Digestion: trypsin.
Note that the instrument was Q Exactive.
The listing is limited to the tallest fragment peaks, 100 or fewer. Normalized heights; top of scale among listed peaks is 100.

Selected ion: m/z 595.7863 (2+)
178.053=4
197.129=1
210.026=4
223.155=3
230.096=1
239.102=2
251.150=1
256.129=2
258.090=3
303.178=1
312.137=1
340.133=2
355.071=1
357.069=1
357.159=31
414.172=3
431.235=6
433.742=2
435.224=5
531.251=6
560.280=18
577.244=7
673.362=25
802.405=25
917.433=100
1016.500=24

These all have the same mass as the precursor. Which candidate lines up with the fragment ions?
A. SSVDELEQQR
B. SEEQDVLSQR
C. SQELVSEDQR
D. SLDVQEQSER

Selected: A, SSVDELEQQR.

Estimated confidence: 99%
Peak identities: 303.178 [y2+], 431.235 [y3+], 560.280 [y4+], 673.362 [y5+], 802.405 [y6+], 917.433 [y7+], 1016.500 [y8+], 256.129 [b3-H2O+]